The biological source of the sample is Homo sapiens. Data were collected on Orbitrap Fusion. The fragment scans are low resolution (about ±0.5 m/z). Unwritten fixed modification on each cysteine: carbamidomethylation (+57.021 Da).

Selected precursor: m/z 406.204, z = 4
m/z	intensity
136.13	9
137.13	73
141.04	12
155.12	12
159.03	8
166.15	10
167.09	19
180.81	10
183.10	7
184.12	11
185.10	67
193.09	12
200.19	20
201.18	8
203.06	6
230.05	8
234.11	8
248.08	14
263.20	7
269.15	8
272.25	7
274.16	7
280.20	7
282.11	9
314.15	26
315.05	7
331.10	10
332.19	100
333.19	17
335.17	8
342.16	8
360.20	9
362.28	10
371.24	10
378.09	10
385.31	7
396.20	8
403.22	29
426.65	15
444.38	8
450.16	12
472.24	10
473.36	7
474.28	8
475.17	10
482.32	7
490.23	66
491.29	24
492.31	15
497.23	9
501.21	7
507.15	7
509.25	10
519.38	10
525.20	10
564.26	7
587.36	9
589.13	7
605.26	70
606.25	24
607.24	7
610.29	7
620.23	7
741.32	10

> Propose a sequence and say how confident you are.
1. NIR[Label:13C(6)15N(4)]DNEEK[Label:13C(6)15N(2)]DSAFR[Label:13C(6)15N(4)] - 99%

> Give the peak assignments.
185.10 y1, 200.19 a2, 248.08 y6+++, 314.15 y2-H2O, 332.19 y2, 371.24 y6++, 403.22 y3, 472.24 y4-H2O, 490.23 y4, 491.29 y4 13C, 509.25 b4 or b8++, 605.26 y5, 610.29 b10++, 741.32 y6

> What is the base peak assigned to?
m/z 332.19 is identified as y2, representing the last 2 residues (FR), charge 1+.

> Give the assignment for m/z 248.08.
What appears at m/z 248.08 is y6+++, namely the last 6 residues (KDSAFR), charge 3+.

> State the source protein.
Transportin-1 (TNPO1, Q92973), residues 811 to 823; the same sequence is also encoded elsewhere (other genes: 1).

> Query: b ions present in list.
b10.